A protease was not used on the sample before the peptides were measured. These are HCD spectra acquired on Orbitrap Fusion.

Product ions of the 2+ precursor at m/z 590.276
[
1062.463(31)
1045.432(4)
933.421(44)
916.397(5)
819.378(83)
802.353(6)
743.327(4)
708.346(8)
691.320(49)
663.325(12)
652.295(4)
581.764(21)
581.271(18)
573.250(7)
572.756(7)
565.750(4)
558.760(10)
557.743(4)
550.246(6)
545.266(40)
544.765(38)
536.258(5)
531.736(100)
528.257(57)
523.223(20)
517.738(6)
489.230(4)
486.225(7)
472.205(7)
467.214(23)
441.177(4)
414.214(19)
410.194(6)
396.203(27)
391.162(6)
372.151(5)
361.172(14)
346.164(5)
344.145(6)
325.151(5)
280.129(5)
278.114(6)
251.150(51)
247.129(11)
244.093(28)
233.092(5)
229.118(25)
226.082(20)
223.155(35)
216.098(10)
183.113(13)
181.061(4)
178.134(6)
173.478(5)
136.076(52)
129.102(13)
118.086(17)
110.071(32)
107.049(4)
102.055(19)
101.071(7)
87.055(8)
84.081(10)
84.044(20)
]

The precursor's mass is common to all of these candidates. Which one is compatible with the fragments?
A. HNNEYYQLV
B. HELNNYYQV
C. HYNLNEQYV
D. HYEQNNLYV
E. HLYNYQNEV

Best fit: E
Compare the matched b and y ions: 3 for A, 3 for B, 5 for C, 3 for D and 16 for E.

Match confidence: 0.99
Annotation:
- imm(E-18), 84.04
- imm(N), 87.06
- imm(Q), 101.07
- imm(E), 102.06
- imm(H), 110.07
- y1, 118.09
- imm(Y), 136.08
- internal NE-28, 216.10
- a2, 223.16
- internal NE-18, 226.08
- y2-18, 229.12
- internal NE, 244.09
- y2, 247.13
- b2, 251.15
- internal YN, 278.11
- y3-17, 344.15
- b5^2+, 346.16
- y3, 361.17
- internal QNE, 372.15
- b3-18, 396.20
- b6^2+, 410.19
- b3, 414.21
- internal YNY, 441.18
- b7^2+, 467.21
- y4-17, 472.21
- y4, 489.23
- b8-17^2+, 523.22
- b4, 528.26
- b8^2+, 531.74
- precursor-18^2+, 581.27
- precursor-17^2+, 581.76
- y5, 652.30
- a5, 663.33
- b5, 691.32
- b6-17, 802.35
- b6, 819.38
- b7-17, 916.40
- b7, 933.42
- b8-17, 1045.43
- b8, 1062.46